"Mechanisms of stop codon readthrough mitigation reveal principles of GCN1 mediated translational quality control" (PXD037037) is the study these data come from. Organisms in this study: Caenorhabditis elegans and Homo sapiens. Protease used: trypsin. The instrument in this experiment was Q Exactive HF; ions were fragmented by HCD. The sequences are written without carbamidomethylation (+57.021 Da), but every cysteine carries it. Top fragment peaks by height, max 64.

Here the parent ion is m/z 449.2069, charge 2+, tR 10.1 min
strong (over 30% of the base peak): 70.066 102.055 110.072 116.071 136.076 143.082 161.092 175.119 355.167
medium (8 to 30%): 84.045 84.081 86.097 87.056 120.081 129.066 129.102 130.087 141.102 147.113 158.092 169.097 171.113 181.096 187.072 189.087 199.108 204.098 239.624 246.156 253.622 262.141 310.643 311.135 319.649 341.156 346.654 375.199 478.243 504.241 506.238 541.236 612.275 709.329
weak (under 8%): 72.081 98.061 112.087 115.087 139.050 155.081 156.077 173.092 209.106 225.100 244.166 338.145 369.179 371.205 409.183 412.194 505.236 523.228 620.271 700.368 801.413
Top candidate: STPAEAHNA (99%)
Molecular formula: C36H56N12O15 | Calculated monoisotopic mass: 896.3988 Da | Share of listed intensity explained: 43% | Backbone bonds with an ion: 6 of 8 | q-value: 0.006 | Source protein: UDP-N-acetylglucosamine/UDP-N-acetylgalactosamine transporter nstp-4 (nstp-4, O16658) | Residues: 331-339 | Species: Caenorhabditis elegans | Observed mass: 896.399 Da | Order not shown by the fragments: S1-T2, N8-A9
Fragment matches:
- 70.07: P immonium
- 355.17: y(7)^2
- 161.09: a(2)
- 110.07: H immonium
- 102.06: E immonium
- 84.05: E-H2O immonium
- 189.09: b(2)
- 341.16: y(3)
- 612.28: y(6)
- 506.24: internal PAEAH
- 87.06: N immonium
- 709.33: y(7)
- 541.24: y(5)
- 187.07: y(2)-NH3
- 204.10: y(2)
- 346.65: y(7)-NH3^2
- 412.19: y(4)
- 523.23: y(5)-H2O
- 338.15: internal EAH
- 369.18: internal PAEA
- 409.18: internal AEAH